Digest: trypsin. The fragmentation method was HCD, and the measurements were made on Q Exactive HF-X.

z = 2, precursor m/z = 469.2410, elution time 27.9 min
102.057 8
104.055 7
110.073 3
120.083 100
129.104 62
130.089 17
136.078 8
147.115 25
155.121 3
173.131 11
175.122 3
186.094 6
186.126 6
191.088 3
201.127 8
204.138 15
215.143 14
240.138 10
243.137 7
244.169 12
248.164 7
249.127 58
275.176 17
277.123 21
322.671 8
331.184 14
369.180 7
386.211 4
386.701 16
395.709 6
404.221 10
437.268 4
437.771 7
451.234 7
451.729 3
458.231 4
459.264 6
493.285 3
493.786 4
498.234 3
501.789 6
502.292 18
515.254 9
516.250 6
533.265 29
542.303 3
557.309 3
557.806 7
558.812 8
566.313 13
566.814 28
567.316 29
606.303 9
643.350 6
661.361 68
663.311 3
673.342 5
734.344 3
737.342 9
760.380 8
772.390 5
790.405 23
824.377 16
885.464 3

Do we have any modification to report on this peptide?
None.

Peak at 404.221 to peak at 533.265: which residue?
The residue mass of glutamate (E) is 129.043, which matches the gap of 129.044.

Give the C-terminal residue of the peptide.
It is lysine (K).

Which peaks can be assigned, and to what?
- y1 +K, 147.115
- y2 +G, 204.138
- y3 +A, 275.176
- y4 +E, 404.221
- y5 +E, 533.265
- y6 +K, 661.361
- y6 2+, 331.184
- y7 +E, 790.405
- y7 2+, 395.709
- b2 +FE, 277.123
- b5 +KEE, 663.311
- b6 +A, 734.344
- y1-H2O, 129.104
- y1-NH3, 130.089
- y2-H2O, 186.126
- y4-H2O, 386.211
- y5-H2O, 515.254
- y6-H2O, 643.350
- y6-NH3 2+, 322.671
- y7-H2O, 772.390
- y7-H2O 2+, 386.701
- b4-H2O, 516.250
- a2, 249.127
- internal-KEEA, 458.231
- imm. E, 102.057
- imm. F, 120.083

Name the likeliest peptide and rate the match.
FEKEEAGK
Confidence in the match: almost certain

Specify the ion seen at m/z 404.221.
m/z 404.221: y4, the last 4 residues (EAGK), charge 1+.

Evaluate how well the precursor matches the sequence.
Against the calculated m/z of 469.2349, the error is +13.0 ppm.